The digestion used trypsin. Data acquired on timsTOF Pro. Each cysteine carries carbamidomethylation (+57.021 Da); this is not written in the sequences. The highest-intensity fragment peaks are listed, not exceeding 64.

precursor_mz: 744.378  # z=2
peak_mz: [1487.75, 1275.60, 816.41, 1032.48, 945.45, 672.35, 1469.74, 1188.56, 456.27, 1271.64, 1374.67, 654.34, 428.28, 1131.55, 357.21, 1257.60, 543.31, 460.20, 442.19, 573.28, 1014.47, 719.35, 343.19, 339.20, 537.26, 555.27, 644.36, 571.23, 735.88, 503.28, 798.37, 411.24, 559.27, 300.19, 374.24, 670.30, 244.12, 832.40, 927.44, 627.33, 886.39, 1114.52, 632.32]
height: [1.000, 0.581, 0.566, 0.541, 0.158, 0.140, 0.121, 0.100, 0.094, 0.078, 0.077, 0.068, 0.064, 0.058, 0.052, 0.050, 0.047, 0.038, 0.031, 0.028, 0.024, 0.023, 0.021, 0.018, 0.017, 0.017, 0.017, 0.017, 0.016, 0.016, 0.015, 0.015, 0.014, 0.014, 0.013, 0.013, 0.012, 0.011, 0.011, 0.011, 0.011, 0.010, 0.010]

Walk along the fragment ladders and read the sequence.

In neutral form, the 2+ precursor at m/z 744.378 has a mass of 1486.741 Da.

y fragments, read from the C-terminus, starting with one water and one proton (19.018):
y ion 374.24: +355.22 = a stretch of undetermined residues
y ion 503.28: +129.04 = E
y ion 632.32: +129.04 = E
y ion 719.35: +87.03 = S
y ion 816.41: +97.06 = P
y ion 945.45: +129.04 = E
y ion 1032.48: +87.03 = S
y ion 1131.55: +99.07 = V
y ion 1188.56: +57.01 = G
y ion 1275.60: +87.04 = S
y ion 1374.67: +99.07 = V
Beyond the last y ion, up to the whole peptide (MH+): 113.08 = L/I

From the N-terminus, the b series, with one proton (1.007) as its origin:
b ion 300.19: +299.18 = a mass that would fit L/I + W
b ion 357.21: +57.02 = G
b ion 456.27: +99.06 = V
b ion 543.31: +87.04 = S
b ion 672.35: +129.04 = E
b ion 1114.52: +442.17 = a stretch of undetermined residues
MH+ less water exceeds the last b ion by 355.22, corresponding to a stretch of undetermined residues

Partial sequence: LVSGVSEPSEE<355.22>. I and L are not distinguished.

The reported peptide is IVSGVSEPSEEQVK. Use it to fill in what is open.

- QVK: calculated 355.222, observed 355.22
Its calculated mass is 1486.752 Da, and the precursor gives 1486.741.

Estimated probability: 99%
Assignments: 244.12 internal VSG; 300.19 b3; 339.20 b4-H2O; 357.21 b4; 374.24 y3; 428.28 a5; 456.27 b5; 503.28 y4; 543.31 b6; 571.23 internal PSEEQ; 632.32 y5; 644.36 a7; 654.34 b7-H2O; 670.30 internal PSEEQV; 672.35 b7; 719.35 y6; 735.88 parent-NH3²⁺; 816.41 y7; 927.44 y8-H2O; 945.45 y8; 1014.47 y9-H2O; 1032.48 y9; 1114.52 b11; 1131.55 y10; 1188.56 y11; 1257.60 y12-H2O; 1275.60 y12; 1374.67 y13; 1487.75 parent